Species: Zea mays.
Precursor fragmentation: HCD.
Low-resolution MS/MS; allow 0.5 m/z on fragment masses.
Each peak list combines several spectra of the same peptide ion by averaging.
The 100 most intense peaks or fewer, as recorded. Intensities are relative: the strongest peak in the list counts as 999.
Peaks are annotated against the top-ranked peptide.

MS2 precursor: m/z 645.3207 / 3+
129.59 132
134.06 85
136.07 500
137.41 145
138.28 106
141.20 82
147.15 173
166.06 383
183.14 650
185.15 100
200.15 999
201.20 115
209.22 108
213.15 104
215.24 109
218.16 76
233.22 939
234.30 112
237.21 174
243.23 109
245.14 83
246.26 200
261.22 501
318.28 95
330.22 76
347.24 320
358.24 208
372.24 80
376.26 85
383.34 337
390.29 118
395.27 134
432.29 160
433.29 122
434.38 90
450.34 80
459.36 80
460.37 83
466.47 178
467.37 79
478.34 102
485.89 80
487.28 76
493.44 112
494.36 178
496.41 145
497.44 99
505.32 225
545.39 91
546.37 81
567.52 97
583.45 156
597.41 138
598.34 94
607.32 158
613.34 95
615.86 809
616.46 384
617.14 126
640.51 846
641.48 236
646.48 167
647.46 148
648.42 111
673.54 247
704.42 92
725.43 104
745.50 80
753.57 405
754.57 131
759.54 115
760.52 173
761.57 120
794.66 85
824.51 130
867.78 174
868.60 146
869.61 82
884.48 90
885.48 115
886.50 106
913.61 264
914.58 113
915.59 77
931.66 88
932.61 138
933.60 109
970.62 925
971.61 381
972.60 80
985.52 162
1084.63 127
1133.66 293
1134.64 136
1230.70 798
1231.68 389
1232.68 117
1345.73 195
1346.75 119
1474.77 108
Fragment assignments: 136.07: immonium Y, 147.15: y1, 183.14: b2-NH3, 200.15: b2, 246.26: y2, 330.22: b3-NH3, 347.24: b3, 383.34: y3, 432.29: a4, 460.37: b4, 485.89: y9++, 496.41: y4, 567.52: y10++, 583.45: y5, 615.86: y11++, 640.51: y6, 641.48: y6 M+1, 673.54: y12++, 704.42: b6, 753.57: y7, 754.57: y7 M+1, 794.66: y14++, 885.48: b16-H2O++, 913.61: y8, 914.58: y8 M+1, 970.62: y9, 971.61: y9 M+1, 1133.66: y10, 1134.64: y10 M+1, 1230.70: y11, 1231.68: y11 M+1, 1345.73: y12, 1346.75: y12 M+1, 1474.77: y13
Best hit: AQFLEDPYGC(cam)LGSLHVK 0.99
Formula: C87H132N22O26S
Theoretical neutral mass: 1932.9404 Da
Explained intensity: 53%
Bonds covered: 15 of 16
Residues the ladder does not order: A1-Q2